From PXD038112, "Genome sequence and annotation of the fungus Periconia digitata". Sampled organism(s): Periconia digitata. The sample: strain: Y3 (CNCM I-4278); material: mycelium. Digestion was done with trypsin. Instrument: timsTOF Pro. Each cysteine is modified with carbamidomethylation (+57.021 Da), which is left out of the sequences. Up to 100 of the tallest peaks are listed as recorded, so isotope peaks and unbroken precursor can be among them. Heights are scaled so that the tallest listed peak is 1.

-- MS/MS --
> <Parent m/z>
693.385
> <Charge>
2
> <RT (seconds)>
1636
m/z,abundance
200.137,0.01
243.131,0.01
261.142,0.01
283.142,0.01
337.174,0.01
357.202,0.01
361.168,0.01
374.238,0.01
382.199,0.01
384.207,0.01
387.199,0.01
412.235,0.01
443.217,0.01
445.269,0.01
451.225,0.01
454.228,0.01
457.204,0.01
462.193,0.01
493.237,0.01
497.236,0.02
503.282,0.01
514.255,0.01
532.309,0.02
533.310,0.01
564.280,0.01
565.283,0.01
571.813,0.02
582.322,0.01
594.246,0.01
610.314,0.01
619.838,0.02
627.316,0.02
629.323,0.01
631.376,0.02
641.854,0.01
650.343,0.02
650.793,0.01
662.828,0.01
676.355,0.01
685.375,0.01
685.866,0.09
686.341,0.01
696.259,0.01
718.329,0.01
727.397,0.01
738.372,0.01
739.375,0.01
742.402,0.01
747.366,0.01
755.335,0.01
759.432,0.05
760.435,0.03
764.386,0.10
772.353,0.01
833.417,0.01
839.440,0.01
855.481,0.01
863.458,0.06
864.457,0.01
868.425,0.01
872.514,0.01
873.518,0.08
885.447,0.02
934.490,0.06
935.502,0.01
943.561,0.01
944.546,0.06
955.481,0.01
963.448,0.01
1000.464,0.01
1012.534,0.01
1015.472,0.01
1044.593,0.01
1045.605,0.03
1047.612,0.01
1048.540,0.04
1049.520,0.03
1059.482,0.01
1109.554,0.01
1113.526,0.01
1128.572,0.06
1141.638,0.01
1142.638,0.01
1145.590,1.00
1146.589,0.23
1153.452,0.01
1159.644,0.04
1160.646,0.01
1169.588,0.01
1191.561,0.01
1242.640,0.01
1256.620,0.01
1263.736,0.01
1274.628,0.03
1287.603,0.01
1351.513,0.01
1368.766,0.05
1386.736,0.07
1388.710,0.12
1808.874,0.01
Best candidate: NLNTAIQVSNALK
Confidence: 0.90
Not ruled out: -
Calculated mass: 1384.7674 Da
Intensity explained: 9%
Backbone bonds with an ion: 7 of 12
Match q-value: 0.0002
Source protein: Aldehyde dehydrogenase (PDIGIT_LOCUS7313, A0A9W4UG39)
Position in protein: 442-454
Organism: Periconia digitata
Residues whose order the peaks leave open: N1-N3, N10-K13
Peak assignments: 445.269 y4, 532.309 y5, 631.376 y6, 759.432 y7, 872.514 y8, 943.561 y9, 1044.593 y10, 443.217 b4, 514.255 b5, 742.402 y7-NH3, 855.481 y8-NH3, 1141.638 y11-NH3, 497.236 b5-NH3, 610.314 b6-NH3, 738.372 b7-NH3, 1109.554 b11-NH3, 200.137 a2, 533.310 y5 isotope, 739.375 b7-NH3 isotope, 760.435 y7 isotope
Probably co-isolated: LEPNAVNFEINK, charge 2, m/z 694.36; its peaks: 243.131 b2, 374.238 y3, 454.228 b4, 503.282 y4, 764.386 y6, 863.458 y7, 885.447 b8, 934.490 y8, 1048.540 y9, 1145.590 y10, 1274.628 y11